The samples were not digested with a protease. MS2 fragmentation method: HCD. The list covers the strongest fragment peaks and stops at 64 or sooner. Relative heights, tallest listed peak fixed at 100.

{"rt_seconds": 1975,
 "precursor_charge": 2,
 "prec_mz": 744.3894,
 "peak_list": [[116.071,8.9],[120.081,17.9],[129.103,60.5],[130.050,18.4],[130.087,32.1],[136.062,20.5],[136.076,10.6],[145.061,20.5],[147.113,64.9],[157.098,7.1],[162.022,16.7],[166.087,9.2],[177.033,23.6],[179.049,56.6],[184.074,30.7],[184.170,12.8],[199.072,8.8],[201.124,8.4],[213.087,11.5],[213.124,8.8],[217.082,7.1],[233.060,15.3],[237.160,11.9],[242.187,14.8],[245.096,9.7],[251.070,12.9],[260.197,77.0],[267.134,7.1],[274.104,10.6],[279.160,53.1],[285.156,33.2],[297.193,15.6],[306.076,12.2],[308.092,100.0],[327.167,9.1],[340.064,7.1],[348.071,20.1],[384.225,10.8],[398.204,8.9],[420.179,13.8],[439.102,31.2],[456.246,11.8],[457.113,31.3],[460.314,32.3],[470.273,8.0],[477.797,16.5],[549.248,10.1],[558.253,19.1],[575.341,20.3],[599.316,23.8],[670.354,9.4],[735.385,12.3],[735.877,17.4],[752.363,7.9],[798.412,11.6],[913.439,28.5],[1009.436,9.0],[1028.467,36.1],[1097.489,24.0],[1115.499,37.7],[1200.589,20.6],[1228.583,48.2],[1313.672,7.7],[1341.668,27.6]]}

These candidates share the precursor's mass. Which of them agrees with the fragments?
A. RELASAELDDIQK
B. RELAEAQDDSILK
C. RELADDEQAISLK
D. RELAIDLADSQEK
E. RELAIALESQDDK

B, i.e. RELAEAQDDSILK. Matches (b and y ions) = 3 for A, 14 for B, 7 for C, 3 for D and 3 for E.

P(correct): 0.99
Interpreted peaks: 147.113 is y1, 260.197 is y2, 460.314 is y4, 575.341 is y5, 470.273 is b4, 599.316 is b5, 670.354 is b6, 798.412 is b7, 913.439 is b8, 1028.467 is b9, 1115.499 is b10, 558.253 is b10²⁺, 1228.583 is b11, 1341.668 is b12, 129.103 is y1-H2O, 130.087 is y1-NH3, 242.187 is y2-H2O, 1313.672 is y12-H2O, 327.167 is b6-NH3²⁺, 1097.489 is b10-H2O, 549.248 is b10-H2O²⁺, 1200.589 is a11, 735.385 is precursor-H2O²⁺, 735.877 is precursor-NH3²⁺